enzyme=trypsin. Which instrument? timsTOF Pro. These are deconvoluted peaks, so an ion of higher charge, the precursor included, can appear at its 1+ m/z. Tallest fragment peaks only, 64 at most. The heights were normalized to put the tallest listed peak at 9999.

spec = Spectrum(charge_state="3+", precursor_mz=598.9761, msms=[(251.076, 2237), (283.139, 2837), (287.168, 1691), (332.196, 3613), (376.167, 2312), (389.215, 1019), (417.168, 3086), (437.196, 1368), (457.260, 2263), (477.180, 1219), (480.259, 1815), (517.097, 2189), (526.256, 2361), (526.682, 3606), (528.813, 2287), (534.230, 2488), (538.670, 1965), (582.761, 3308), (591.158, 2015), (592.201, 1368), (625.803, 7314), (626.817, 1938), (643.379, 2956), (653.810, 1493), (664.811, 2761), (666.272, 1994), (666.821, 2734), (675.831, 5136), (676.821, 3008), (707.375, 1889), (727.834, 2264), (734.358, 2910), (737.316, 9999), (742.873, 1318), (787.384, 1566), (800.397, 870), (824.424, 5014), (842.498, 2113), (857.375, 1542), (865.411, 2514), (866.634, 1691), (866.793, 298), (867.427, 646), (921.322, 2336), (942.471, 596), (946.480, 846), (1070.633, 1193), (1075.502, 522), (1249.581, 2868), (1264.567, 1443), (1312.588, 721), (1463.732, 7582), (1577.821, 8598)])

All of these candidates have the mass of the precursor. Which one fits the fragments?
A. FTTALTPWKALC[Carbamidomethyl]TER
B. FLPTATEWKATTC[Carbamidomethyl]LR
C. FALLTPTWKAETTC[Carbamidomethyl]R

Best fit: C

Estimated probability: 0.99
Fragment annotation: b3 = 332.196 | y8²⁺ = 526.256 | b6 = 643.379 | y11-H2O²⁺ = 666.821 | y11²⁺ = 675.831 | y6 = 737.316 | y14²⁺ = 824.424 | y7 = 865.411 | y10 = 1249.581 | y12 = 1463.732